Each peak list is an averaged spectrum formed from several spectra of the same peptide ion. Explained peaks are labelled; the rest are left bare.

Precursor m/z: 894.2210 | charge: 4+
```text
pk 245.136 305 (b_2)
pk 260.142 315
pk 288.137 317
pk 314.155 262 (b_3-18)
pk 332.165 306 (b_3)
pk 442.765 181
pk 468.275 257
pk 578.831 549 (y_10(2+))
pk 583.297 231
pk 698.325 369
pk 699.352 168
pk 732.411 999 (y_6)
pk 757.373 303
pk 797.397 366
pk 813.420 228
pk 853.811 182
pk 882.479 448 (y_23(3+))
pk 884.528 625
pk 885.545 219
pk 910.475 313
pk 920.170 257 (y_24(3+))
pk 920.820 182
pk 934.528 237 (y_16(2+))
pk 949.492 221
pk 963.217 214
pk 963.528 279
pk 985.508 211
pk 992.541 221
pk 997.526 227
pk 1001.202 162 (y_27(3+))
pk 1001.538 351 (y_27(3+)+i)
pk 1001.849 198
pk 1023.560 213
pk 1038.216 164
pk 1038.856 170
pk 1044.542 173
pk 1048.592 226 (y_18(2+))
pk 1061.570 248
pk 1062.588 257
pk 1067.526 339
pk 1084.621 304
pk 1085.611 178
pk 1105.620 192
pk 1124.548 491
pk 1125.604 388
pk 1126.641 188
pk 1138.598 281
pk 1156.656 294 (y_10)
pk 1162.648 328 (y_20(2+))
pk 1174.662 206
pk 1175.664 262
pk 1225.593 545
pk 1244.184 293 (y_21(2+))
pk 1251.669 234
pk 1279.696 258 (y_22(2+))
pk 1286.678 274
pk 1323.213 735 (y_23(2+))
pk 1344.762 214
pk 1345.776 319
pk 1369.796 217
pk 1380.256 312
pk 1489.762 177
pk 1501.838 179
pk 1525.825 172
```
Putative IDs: {"LMSLQDGAISAYDLLDLLREAEPQAKPPTVYR": 0.90}
PTMs: none | Theoretical neutral mass: 3572.8549 Da | Intensity explained: 32% | Bonds covered: 12 of 31 | Source protein: Zinc uptake regulation protein (zur, P0AC51) | Location: 34-65 | Species: Escherichia coli | Order not fixed by the main ion series: L1-M2, L4-Q5, D6-A8, D13-L14, L15-D16, L17-E22, P23-K26, P27-R32

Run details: The sample under study is from Escherichia coli. The technique used to fragment the peptides was HCD.